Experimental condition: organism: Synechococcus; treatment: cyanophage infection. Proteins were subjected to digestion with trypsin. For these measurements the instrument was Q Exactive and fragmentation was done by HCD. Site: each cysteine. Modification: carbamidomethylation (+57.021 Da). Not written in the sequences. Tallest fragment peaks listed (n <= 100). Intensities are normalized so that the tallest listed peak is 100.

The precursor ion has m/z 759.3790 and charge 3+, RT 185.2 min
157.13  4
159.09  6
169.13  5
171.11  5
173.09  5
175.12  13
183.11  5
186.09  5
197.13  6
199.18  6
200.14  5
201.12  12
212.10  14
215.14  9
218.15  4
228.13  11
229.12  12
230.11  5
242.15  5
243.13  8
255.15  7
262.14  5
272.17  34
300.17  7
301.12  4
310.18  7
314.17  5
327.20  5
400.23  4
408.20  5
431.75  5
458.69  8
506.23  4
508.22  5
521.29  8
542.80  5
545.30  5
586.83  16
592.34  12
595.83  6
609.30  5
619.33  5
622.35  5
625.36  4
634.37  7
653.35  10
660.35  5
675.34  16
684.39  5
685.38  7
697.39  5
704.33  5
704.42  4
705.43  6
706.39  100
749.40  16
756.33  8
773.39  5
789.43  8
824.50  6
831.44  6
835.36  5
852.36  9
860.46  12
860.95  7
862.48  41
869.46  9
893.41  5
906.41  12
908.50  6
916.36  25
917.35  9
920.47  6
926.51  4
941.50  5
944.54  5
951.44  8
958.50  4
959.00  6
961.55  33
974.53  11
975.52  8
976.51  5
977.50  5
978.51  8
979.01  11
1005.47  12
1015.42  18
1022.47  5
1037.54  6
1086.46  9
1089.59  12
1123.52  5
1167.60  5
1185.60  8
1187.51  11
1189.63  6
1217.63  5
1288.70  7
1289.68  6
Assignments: {"310.18": "y2", "408.20": "b4", "431.75": "b8 2+", "458.69": "y7 2+", "508.22": "y8 2+", "521.29": "b5", "545.30": "b10 2+", "586.83": "b11-H2O 2+", "595.83": "b11 2+", "609.30": "y5", "622.35": "b12-H2O 2+", "634.37": "b6", "749.40": "b7", "756.33": "y6", "852.36": "y7-CH4SO", "862.48": "b8", "916.36": "y7", "944.54": "b9-NH3", "951.44": "y8-CH4SO", "961.55": "b9", "1015.42": "y8", "1022.47": "y9-CH4SO", "1086.46": "y9", "1089.59": "b10", "1123.52": "y10-CH4SO", "1187.51": "y10"}
Rank 1: NGVHIIDLVQTAVCM[Oxidation]NNAYK (0.99)
Molecular formula: C97H158N28O31S2
Precursor error: +2.7 ppm
Cleavages seen: 13 of 19
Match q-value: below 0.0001
Precursor neutral mass: 2275.115 Da
Order not fixed by the main ion series: N1-H4, N16-A18, Y19-K20